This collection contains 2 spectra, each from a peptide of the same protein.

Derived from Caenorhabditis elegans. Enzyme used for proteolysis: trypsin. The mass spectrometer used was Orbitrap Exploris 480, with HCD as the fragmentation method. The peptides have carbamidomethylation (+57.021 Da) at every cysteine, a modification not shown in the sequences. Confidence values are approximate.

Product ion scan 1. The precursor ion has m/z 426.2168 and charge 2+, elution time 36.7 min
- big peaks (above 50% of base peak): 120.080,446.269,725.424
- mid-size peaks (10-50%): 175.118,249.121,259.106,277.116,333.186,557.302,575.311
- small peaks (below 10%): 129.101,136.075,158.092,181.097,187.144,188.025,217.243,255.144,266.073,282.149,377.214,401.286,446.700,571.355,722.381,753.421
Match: [Acetyl]-SFEIGTR [99%]
Assignments:
| m/z | ion |
|---|---|
| 120.080 | imm(F) |
| 158.092 | y(1)-NH3 |
| 175.118 | y(1) |
| 249.121 | a(2) |
| 259.106 | b(2)-H2O |
| 277.116 | b(2) |
| 333.186 | y(3) |
| 446.269 | y(4) |
| 557.302 | y(5)-H2O |
| 575.311 | y(5) |
| 722.381 | y(6) |

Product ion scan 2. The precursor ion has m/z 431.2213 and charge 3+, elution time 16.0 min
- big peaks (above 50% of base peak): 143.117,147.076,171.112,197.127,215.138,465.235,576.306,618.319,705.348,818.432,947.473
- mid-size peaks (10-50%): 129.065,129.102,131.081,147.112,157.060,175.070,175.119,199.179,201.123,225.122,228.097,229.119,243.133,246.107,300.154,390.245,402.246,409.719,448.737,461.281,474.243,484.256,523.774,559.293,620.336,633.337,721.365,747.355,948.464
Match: SSAVELEDASKR [99%]
Assignments:
| m/z | ion |
|---|---|
| 143.117 | AV-CO internal |
| 147.076 | a(2) |
| 157.060 | b(2)-H2O |
| 171.112 | AV internal |
| 175.070 | b(2) |
| 175.119 | y(1) |
| 201.123 | VE-CO internal |
| 215.138 | EL-CO internal |
| 225.122 | EL-H2O internal |
| 228.097 | b(3)-H2O |
| 229.119 | VE internal |
| 243.133 | EL internal |
| 246.107 | b(3) |
| 300.154 | AVE internal |
| 390.245 | y(3) |
| 409.719 | y(7)²⁺ |
| 461.281 | y(4) |
| 465.235 | y(8)-H2O²⁺ |
| 474.243 | y(8)²⁺ |
| 523.774 | y(9)²⁺ |
| 559.293 | y(10)²⁺ |
| 576.306 | y(5) |
| 705.348 | y(6) |
| 818.432 | y(7) |
| 947.473 | y(8) |

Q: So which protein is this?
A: Dynactin subunit 1 (dnc-1, E2JKZ0).

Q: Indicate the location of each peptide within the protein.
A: SFEIGTR (2-8), SSAVELEDASKR (65-76).

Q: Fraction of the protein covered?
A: Coverage: 19 of 1351 residues, 1%.